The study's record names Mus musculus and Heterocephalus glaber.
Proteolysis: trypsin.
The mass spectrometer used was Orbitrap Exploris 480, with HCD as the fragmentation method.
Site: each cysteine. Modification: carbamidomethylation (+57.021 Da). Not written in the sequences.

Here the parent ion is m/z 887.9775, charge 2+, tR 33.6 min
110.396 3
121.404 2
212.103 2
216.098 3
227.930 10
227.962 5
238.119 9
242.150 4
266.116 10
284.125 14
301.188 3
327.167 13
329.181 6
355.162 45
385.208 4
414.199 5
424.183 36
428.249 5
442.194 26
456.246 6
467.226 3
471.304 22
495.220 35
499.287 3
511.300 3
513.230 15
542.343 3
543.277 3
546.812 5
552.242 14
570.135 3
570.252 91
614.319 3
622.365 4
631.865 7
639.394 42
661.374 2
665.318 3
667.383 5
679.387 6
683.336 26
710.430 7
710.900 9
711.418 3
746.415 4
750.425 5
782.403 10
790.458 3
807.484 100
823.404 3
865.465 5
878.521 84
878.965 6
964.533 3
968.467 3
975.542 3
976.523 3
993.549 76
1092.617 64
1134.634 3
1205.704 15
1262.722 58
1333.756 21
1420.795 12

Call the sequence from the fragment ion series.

Precursor: m/z 887.9775; charge: 2+; neutral mass: 1773.940 Da.

Reading the y ions from the C-terminus, with water plus a proton (19.018) as the start:
y 471.304: +452.286 = unidentified residues
y 542.343: +71.039 = A
y 639.394: +97.051 = P
y 710.430: +71.036 = A
y 807.484: +97.054 = P
y 878.521: +71.037 = A
y 993.549: +115.028 = D
y 1092.617: +99.068 = V
y 1205.704: +113.087 = L/I
y 1262.722: +57.018 = G
y 1333.756: +71.034 = A
y 1420.795: +87.039 = S
Between the last y ion and the whole peptide (MH+): 354.15 = unidentified residues

With a proton (1.007) as the starting point, the b ladder from the N-terminus reads:
b 284.125: +283.118 = possibly P + W
b 355.162: +71.037 = A
b 442.194: +87.032 = S
b 513.230: +71.036 = A
b 570.252: +57.022 = G
b 683.336: +113.084 = L/I
b 782.403: +99.067 = V
b 968.467: +186.064 = possibly W, or A + D, or E + G

The steps fix <283.118>ASAGLVDAPAPA<452.286>, where a mass stands for residues that they leave open. L stands for leucine or isoleucine, which have the same mass.

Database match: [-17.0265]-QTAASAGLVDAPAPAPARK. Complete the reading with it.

283.118 Da is [-17.0265]-QTA, whose residues add up to 283.117.
452.286 Da is PARK, whose residues add up to 452.286.
The whole peptide comes to 1773.937 Da, against 1773.940 measured.

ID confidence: secure, 99%
Fragment assignments: 216.10 int. SAG; 242.15 int. AGL; 266.12 b3-H2O; 284.13 b3; 327.17 a4; 329.18 int. SAGL; 355.16 b4; 385.21 int. GLVD; 414.20 a5; 424.18 b5-H2O; 442.19 b5; 471.30 y4; 495.22 b6-H2O; 513.23 b6; 542.34 y5; 546.81 y11++; 552.24 b7-H2O; 570.25 b7; 622.37 y6-NH3; 631.87 y13++; 639.39 y6; 667.38 y14++; 683.34 b8; 710.43 y7; 710.90 y15++; 746.42 y16++; 782.40 b9; 790.46 y8-NH3; 807.48 y8; 878.52 y9; 878.97 precursor-H2O++; 968.47 b11; 975.54 y10-H2O; 976.52 y10-NH3; 993.55 y10; 1092.62 y11; 1205.70 y12; 1262.72 y13; 1333.76 y14; 1420.80 y15